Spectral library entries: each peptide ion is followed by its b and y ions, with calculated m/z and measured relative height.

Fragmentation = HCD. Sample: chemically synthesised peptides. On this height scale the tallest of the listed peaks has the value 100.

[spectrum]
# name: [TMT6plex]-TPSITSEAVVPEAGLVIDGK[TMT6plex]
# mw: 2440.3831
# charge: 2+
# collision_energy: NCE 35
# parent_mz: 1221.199
m/e,rel_int %,label
331.218,34,b(1)
376.276,39,y(1)
433.297,86,y(2)
515.303,11,b(3)
548.324,19,y(3)
628.387,13,b(4)
661.408,17,y(4)
729.434,10,b(5)
760.477,12,y(5)
816.466,8,b(6)
873.561,7,y(6)
930.582,15,y(7)
945.509,24,b(7)
1001.619,16,y(8)
1016.546,44,b(8)
1115.615,58,b(9)
1130.662,6,y(9)
1214.683,60,b(10)
1227.715,100,y(10)
1326.783,21,y(11)
1425.851,7,y(12)
1496.889,10,y(13)

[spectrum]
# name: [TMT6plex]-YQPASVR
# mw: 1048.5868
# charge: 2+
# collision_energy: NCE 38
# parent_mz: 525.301
m/e,rel_int %,label
175.119,100,y(1)
274.187,7,y(2)
393.234,38,b(1)
521.292,91,b(2)
529.309,38,y(5)
657.368,23,y(6)
689.382,28,b(4)
776.414,50,b(5)
875.482,13,b(6)

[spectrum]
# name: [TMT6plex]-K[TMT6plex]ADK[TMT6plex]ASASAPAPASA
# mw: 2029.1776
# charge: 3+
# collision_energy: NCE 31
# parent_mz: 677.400
m/e,rel_int %,label
177.087,12,y(2)
248.124,2,y(3)
345.177,40,y(4)
387.250,2,b(3)²⁺
416.214,1,y(5)
513.267,5,y(6)
601.397,1,b(5)²⁺
644.913,2,b(6)²⁺
680.432,4,b(7)²⁺
723.948,11,b(8)²⁺
759.466,47,b(9)²⁺
773.492,3,b(3)
807.993,10,b(10)²⁺
843.511,100,b(11)²⁺
927.556,8,b(13)²⁺

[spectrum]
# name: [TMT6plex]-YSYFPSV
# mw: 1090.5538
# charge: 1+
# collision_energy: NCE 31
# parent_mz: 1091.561
m/e,rel_int %,label
302.171,10,y(3)
393.234,20,b(1)
449.239,3,y(4)
480.266,39,b(2)
643.329,87,b(3)
790.397,100,b(4)
974.482,7,b(6)

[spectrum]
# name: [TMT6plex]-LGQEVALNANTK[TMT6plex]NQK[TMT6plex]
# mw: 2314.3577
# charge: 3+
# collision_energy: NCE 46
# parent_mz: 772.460
m/e,rel_int %,label
343.254,62,b(1)
376.276,49,y(1)
400.276,41,b(2)
488.321,4,y(4)²⁺
504.334,21,y(2)
528.334,53,b(3)
538.845,3,y(5)²⁺
595.867,2,y(6)²⁺
618.377,25,y(3)
631.385,4,y(7)²⁺
657.377,100,b(4)
688.407,3,y(8)²⁺
756.445,41,b(5)
827.482,39,b(6)
940.567,10,b(7)
975.635,4,y(4)
1054.609,10,b(8)
1076.683,2,y(5)
1125.646,3,b(9)
1190.726,2,y(6)
1261.763,2,y(7)

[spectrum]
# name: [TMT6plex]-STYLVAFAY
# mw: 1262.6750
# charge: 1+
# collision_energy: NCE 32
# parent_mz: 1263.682
m/e,rel_int %,label
317.202,6,b(1)
418.250,15,b(2)
581.313,55,b(3)
694.397,100,b(4)
793.466,84,b(5)
864.503,72,b(6)
1011.571,27,b(7)
1082.608,12,b(8)

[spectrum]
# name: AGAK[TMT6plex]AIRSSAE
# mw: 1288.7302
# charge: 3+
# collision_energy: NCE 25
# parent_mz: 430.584
m/e,rel_int %,label
129.066,12,b(2)
148.060,36,y(1)
200.103,12,b(3)
219.098,5,y(2)
279.184,24,b(4)²⁺
314.703,8,b(5)²⁺
449.295,7,b(7)²⁺
492.811,3,b(8)²⁺
536.327,36,b(9)²⁺
545.825,30,y(8)²⁺
549.263,21,y(5)
557.361,7,b(4)
571.846,100,b(10)²⁺
581.343,26,y(9)²⁺
609.854,36,y(10)²⁺
628.398,3,b(5)
662.347,23,y(6)
733.384,40,y(7)

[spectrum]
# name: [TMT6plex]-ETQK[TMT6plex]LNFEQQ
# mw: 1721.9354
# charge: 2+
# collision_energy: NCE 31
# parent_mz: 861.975
m/e,rel_int %,label
147.076,6,y(1)
275.135,5,y(2)
359.213,16,b(1)
460.260,7,b(2)
529.834,14,b(5)²⁺
551.246,1,y(4)
586.856,39,b(6)²⁺
588.319,8,b(3)
660.390,31,b(7)²⁺
665.289,1,y(5)
724.911,100,b(8)²⁺
788.940,97,b(9)²⁺
945.577,11,b(4)
1058.661,7,b(5)
1135.631,8,y(7)
1172.704,10,b(6)
1263.689,5,y(8)
1319.772,6,b(7)
1364.737,9,y(9)
1448.815,11,b(8)
1576.874,2,b(9)